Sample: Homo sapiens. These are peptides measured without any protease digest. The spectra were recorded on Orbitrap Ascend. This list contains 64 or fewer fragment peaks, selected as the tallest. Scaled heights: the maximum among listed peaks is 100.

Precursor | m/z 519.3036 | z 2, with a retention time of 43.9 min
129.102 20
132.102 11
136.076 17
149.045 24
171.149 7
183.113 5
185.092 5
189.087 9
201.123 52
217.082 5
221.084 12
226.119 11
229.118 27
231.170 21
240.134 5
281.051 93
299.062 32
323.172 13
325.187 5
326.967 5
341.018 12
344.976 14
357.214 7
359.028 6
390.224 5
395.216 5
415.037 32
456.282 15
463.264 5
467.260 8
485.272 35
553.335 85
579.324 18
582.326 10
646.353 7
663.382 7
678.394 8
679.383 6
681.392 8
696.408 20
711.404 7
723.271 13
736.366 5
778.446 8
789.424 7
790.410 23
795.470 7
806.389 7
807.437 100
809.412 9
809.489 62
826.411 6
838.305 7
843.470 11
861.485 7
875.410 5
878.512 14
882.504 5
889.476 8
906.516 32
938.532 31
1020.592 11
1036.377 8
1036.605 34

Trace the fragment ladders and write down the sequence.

The precursor appears at m/z 519.3036 with charge 2+; its neutral mass is 1036.593 Da.

y-ion ladder, read starting at the C-terminus, from H2O plus a proton (19.018):
y1 132.102: +113.084 = L/I
y2 231.170: +99.068 = V
y4 456.282: +225.112 = a gap that fits P + Q (order open)
y5 553.335: +97.053 = P
y6 681.392: +128.057 = Q
y7 809.489: +128.097 = K
y8 938.532: +129.043 = E
The last y ion falls 99.07 short of MH+, which corresponds to V

b ladder from the N-terminus, baseline proton = 1.007:
b2 229.118: +228.111 = a gap that fits D + L/I, or E + V, or M + P (order open)
b3 357.214: +128.096 = K
b4 485.272: +128.058 = Q
b5 582.326: +97.054 = P
b6 679.383: +97.057 = P
b7 807.437: +128.054 = Q
Delta (MH+ - H2O - last b): 212.15 = a gap that fits L/I + V (order open)

The peptide matched here is VEKQPPQVL; its mass is calculated as 1036.592 Da. The steps do not tell L from I, so the letters chosen there are not shown by the ladders.

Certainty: almost certain, 99%
Identified fragments:
- y1, 132.102
- y2, 231.170
- y4, 456.282
- y5, 553.335
- y6, 681.392
- y7, 809.489
- y8, 938.532
- b2, 229.118
- b3, 357.214
- b4, 485.272
- b5, 582.326
- b6, 679.383
- b7, 807.437
- b4-H2O, 467.260
- b7-H2O, 789.424
- b7-NH3, 790.410
- b7-H2O^2, 395.216
- b8-NH3, 889.476
- a2, 201.123
- int. QP, 226.119
- int. QPP, 323.172
- int. PQV, 325.187